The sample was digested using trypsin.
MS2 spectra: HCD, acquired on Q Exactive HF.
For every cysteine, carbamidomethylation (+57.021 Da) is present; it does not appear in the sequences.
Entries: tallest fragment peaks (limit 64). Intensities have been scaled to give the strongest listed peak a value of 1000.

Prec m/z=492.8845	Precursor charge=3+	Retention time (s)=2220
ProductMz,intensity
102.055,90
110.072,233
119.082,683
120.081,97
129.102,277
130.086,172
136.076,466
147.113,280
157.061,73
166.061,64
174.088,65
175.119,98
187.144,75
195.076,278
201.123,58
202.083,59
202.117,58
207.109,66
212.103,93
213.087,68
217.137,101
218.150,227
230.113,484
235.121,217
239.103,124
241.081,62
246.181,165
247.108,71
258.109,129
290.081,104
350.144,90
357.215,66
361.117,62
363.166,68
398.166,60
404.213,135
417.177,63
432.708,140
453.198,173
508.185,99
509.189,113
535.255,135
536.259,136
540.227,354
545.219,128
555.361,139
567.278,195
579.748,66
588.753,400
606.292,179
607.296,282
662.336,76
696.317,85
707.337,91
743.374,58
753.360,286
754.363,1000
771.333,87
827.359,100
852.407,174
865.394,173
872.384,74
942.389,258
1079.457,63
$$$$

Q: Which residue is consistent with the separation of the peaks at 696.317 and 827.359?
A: The gap comes to 131.042. The residue that fits is methionine (M), residue mass 131.040.

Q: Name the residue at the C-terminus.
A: K, lysine.

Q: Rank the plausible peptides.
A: NSVPHDMEYGEAK - 99%

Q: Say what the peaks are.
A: {"y1": 147.11, "y2": 218.15, "y4": 404.21, "y5": 567.28, "y6": 696.32, "y7": 827.36, "y8": 942.39, "y9": 1079.46, "y9²⁺": 540.23, "y10²⁺": 588.75, "b2": 202.08, "y1-H2O": 129.10, "y1-NH3": 130.09, "y2-NH3": 201.12, "y10-H2O²⁺": 579.75, "a2": 174.09, "internal-GEA": 258.11, "internal-PHD": 350.14, "imm E": 102.06, "imm H": 110.07, "imm Y": 136.08}